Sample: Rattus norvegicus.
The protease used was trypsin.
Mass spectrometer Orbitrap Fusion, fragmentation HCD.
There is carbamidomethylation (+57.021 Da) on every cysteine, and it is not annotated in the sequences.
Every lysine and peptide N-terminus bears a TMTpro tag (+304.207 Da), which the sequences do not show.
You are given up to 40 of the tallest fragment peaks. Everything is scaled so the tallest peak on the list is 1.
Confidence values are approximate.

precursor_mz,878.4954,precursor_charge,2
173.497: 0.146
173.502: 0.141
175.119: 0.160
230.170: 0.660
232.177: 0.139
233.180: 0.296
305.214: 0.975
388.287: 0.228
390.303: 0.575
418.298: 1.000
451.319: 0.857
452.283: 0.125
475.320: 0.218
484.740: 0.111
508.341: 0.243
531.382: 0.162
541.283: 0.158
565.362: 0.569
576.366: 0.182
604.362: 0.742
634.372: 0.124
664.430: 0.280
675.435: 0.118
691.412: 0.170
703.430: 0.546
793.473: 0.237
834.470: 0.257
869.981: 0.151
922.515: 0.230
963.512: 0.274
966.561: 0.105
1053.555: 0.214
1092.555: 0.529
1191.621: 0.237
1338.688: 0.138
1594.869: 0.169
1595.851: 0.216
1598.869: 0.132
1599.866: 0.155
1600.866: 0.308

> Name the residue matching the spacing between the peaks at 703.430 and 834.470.
That is a gap of 131.040, so it matches methionine (M) (residue mass 131.040).

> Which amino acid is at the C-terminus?
Lysine, symbol K.

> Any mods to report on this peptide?
None to report.

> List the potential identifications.
LGEVMEEVNK
Confidence in the match: firm, 99%

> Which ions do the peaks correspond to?
305.21,whole tag
390.30,a1+
418.30,b1+
451.32,y1+
475.32,b2+
565.36,y2+
576.37,a3+
604.36,b3+
664.43,y3+
675.44,a4+
703.43,b4+
793.47,y4+
834.47,b5+
869.98,prec-NH3++
922.52,y5+
963.51,b6+
1053.56,y6+
1092.56,b7+
1191.62,b8+
1338.69,y9+

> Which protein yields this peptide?
Shootin-1 (Shtn1, A0MZ67), residues 172 to 181.

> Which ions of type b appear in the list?
b1, b2, b3, b4, b5, b6, b7 and b8.

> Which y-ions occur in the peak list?
y1, y2, y3, y4, y5, y6 and y9.